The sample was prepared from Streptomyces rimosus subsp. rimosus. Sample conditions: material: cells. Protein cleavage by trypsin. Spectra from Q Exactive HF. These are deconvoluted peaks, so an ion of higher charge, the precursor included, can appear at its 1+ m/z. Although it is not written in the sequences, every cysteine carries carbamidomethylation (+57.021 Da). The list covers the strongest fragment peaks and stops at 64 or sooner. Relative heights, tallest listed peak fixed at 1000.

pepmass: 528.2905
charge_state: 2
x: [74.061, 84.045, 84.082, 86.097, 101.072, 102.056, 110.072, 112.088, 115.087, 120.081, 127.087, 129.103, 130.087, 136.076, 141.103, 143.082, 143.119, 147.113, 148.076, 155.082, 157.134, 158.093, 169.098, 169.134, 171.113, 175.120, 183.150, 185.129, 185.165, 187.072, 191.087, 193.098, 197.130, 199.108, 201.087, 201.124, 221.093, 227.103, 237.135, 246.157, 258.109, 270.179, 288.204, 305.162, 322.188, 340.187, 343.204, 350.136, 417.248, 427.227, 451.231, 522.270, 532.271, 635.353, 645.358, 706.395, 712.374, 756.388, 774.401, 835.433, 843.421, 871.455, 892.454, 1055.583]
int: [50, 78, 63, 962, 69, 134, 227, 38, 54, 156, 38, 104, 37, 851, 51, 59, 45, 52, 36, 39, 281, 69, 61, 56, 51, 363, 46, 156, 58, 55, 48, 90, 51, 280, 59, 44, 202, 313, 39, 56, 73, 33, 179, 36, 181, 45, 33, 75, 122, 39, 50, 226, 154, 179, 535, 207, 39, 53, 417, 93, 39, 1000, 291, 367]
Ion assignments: y1+ +R (175.120) | y2+ +L (288.204) | y3+ +E (417.248) | y4+ +D (532.271) | y5+ +L (645.358) | y6+ +E (774.401) | y7+ +P (871.455) | b2+ +LA (185.129) | y1-NH3+ (158.093) | y6-H2O+ (756.388) | y7-H2O++ (427.227) | a2+ (157.134) | parent+ (1055.583) | int(AP-CO) (141.103) | int(AP) (169.098) | int(PE-CO) (199.108) | int(PE) (227.103) | int(PEL) (340.187) | immonium E-H2O (84.045) | immonium L/I (86.097) | immonium E (102.056) | immonium R-NH3 (112.088)
First choice: LAPELDELR
Chance of being right: 99%
Monoisotopic mass: 1054.5659 Da
Matched intensity: 57%
Bond coverage: 7 of 8
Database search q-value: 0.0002
Protein match: Mycocyclosin synthase (SRIMR7_00425, A0ABY3YTG3)
Protein positions: 36-44
Neutral mass: 1054.566 Da